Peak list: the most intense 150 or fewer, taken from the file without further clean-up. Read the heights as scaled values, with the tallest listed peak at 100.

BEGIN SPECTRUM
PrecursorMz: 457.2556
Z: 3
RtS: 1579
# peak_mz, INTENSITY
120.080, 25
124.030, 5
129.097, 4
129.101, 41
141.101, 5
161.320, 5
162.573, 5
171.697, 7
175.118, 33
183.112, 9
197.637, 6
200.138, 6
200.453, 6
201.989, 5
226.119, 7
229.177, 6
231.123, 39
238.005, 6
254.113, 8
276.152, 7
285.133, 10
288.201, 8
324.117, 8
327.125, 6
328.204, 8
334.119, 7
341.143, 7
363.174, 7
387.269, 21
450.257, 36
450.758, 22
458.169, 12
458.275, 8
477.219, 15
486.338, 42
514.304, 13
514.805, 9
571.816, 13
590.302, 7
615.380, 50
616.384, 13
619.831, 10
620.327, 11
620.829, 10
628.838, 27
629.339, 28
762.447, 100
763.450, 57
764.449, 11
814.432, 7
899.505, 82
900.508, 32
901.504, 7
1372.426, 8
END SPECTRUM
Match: INDKHFEVVIR
Est. probability: 0.99
Modifications: none
Chemical formula: C62H100N18O17
Explained intensity: 72%
Bonds covered: 10 of 10
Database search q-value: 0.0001
Protein: DNA-directed RNA polymerase subunit beta' (rpoC, A5FIJ4)
Ions assigned: y1 (175.118), y2 (288.201), y3 (387.269), y4 (486.338), y5 (615.380), y6 (762.447), y7 (899.505), y7(2+) (450.257), y8(2+) (514.304), y9(2+) (571.816), y10(2+) (628.838), y10-H2O(2+) (619.831), y10-NH3(2+) (620.327), b5-H2O (590.302), a2 (200.138), internal HF (285.133), immonium F (120.080), y7(2+) iso1 (450.758), y8(2+) iso1 (514.805), y5 iso1 (616.384), y10-NH3(2+) iso1 (620.829), y10(2+) iso1 (629.339), y6 iso1 (763.450), y6 iso2 (764.449), y7 iso1 (900.508), y7 iso2 (901.504)

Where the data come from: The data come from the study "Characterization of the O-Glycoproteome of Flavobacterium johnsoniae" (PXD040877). Source organism: Flavobacterium johnsoniae UW101. Experimental condition: strain: UW101; material: soluble fraction; extract: SDS-PAGE gel bands, trypsin digest. Digestion protease: trypsin. MS/MS acquired on Orbitrap Fusion Lumos.